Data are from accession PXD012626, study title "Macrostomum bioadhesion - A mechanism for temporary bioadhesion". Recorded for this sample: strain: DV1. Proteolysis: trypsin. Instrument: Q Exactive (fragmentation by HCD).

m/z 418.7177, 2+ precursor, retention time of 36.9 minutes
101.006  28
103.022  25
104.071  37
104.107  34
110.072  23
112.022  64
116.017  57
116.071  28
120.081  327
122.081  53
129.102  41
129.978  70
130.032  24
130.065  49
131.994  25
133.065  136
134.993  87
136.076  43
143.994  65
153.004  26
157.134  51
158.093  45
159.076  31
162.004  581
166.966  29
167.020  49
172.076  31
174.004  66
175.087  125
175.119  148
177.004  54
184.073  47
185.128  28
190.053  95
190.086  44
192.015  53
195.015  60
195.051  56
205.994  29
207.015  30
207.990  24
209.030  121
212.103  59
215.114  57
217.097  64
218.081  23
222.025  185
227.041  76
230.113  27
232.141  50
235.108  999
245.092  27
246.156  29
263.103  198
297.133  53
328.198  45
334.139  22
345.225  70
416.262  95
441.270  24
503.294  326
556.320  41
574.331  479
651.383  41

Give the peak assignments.
235.11 = a2+ | 574.33 = y6+ | 120.08 = immonium F | 503.29 = y5+ | 263.10 = b2+ | 175.12 = y1+ | 416.26 = y4+ | 345.23 = y3+ | 212.10 = int ASA-H2O | 215.11 = y2-NH3+ | 157.13 = int AL-CO | 232.14 = y2+ | 158.09 = y1-NH3+ | 328.20 = y3-NH3+ | 556.32 = y6-H2O+ | 159.08 = int AS | 185.13 = int AL | 230.11 = int ASA | 245.09 = b2-H2O+ | 334.14 = b3+

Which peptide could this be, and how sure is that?
DFASALGR (prob. 0.99)